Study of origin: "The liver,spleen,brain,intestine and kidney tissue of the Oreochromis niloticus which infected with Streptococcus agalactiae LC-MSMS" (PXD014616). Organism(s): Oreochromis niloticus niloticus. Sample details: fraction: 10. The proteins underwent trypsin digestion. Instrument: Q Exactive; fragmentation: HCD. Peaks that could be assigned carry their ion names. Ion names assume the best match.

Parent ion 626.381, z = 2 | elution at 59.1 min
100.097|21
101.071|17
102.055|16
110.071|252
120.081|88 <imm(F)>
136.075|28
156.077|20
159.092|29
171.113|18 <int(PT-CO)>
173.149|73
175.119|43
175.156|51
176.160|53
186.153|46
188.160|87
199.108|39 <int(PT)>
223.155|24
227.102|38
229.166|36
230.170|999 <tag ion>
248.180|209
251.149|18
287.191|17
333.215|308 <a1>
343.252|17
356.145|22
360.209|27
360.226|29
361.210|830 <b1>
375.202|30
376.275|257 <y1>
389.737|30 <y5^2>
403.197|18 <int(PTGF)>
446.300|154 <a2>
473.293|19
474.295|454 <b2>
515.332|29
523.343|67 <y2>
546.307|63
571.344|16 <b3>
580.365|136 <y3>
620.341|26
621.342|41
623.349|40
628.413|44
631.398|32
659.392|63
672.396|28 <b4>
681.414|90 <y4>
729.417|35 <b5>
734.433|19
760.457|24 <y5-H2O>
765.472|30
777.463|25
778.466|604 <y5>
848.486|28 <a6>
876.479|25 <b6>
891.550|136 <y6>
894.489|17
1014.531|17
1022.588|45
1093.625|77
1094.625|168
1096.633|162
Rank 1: [+229.1629]-MLPTGFK[+229.1629]
P(correct): 99%
Modifications: a TMT 6/10/11-plex tag on the N-terminus and a TMT 6/10/11-plex tag on K7
Calculated mass: 1250.7463 Da
Matched intensity: 67%
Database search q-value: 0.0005
Neutral mass: 1250.747 Da
Termini: one end was not made by the enzyme
Order not fixed by the main ion series: none